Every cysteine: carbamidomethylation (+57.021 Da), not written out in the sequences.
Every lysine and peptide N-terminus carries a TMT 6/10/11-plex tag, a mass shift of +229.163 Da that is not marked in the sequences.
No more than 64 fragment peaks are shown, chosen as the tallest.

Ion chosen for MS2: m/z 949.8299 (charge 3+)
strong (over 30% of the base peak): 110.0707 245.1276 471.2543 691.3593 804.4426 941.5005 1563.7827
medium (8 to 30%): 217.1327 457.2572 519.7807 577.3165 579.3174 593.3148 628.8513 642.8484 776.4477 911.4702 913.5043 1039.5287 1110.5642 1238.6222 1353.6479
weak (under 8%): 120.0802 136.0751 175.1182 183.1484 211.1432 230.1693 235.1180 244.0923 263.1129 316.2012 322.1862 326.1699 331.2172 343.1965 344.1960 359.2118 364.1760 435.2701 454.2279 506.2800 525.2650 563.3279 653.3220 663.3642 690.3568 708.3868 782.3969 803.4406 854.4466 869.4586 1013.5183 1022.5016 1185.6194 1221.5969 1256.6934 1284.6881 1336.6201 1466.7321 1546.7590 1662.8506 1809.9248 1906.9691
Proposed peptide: EFANIHPFVPLDQAQGYQQLFR
How sure: 0.99
Elemental formula: C130[13C]4H196N33[15N]O35; Calculated monoisotopic mass: 2846.4707 Da; Precursor mass error: -1.0 ppm; Backbone bonds with an ion: 20 of 21; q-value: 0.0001; Protein match: Glycine cleavage system P protein (GLDC, A0ABI7X759); Position in protein: 574-595; Neutral mass: 2846.468 Da
Annotated peaks: 110.0707 immonium H, 120.0802 immonium F, 136.0751 immonium Y, 175.1182 y1, 183.1484 int. PL-CO, 211.1432 int. PL, 217.1327 int. PF-CO, 230.1693 whole tag, 235.1180 int. HP, 244.0923 int. DQ, 245.1276 int. PF, 322.1862 y2, 326.1699 int. PLD, 331.2172 a1, 344.1960 int. PFV, 359.2118 b1, 435.2701 y3, 454.2279 int. PLDQ, 471.2543 b6^2, 506.2800 b2, 519.7807 b7^2, 525.2650 int. PLDQA, 563.3279 y4, 577.3165 b3, 593.3148 b8^2, 642.8484 b9^2, 653.3220 int. PLDQAQ, 663.3642 a4, 691.3593 b4, 776.4477 a5, 782.3969 y13^2, 804.4426 b5, 854.4466 y6, 869.4586 b13^2, 911.4702 y7, 913.5043 a6, 941.5005 b6, 1013.5183 y17-H2O^2, 1022.5016 y8-NH3, 1039.5287 y8, 1110.5642 y9, 1185.6194 b8, 1221.5969 y10-NH3, 1238.6222 y10, 1256.6934 a9, 1284.6881 b9, 1336.6201 y11-NH3, 1353.6479 y11, 1466.7321 y12, 1546.7590 y13-NH3, 1563.7827 y13, 1662.8506 y14, 1809.9248 y15, 1906.9691 y16

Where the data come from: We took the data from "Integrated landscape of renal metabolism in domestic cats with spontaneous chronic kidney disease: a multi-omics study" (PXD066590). The origin of the sample is Felis catus. Sample conditions: material: kidney cortex. Proteins were cut into peptides with trypsin. MS instrument: Orbitrap Fusion Lumos.